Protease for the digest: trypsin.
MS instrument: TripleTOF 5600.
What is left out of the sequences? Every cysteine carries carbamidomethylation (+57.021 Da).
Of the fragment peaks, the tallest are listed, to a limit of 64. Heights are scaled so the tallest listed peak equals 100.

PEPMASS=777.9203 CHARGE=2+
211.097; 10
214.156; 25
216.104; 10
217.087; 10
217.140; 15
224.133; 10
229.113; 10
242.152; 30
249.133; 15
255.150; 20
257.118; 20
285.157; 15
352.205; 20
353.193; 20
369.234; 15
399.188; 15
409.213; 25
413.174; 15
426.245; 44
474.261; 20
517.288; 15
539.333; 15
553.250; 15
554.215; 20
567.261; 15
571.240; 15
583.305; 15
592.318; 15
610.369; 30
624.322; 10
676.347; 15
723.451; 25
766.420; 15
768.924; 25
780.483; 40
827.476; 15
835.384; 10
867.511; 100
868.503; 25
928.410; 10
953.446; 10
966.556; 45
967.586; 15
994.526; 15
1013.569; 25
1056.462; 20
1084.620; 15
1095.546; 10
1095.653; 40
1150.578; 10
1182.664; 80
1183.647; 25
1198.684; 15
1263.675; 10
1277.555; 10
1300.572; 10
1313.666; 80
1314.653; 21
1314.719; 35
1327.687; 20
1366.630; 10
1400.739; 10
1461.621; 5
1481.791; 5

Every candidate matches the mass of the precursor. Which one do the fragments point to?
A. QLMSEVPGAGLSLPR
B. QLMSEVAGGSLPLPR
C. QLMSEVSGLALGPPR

C - QLMSEVSGLALGPPR.

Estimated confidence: very strong, 99%
Fragment annotation:
  214.16 a2
  242.15 b2
  409.21 y4-NH3
  426.25 y4
  539.33 y5
  583.31 y12-NH3(2+)
  610.37 y6
  723.45 y7
  768.92 parent-H2O(2+)
  780.48 y8
  867.51 y9
  966.56 y10
  1182.66 y12
  1313.67 y13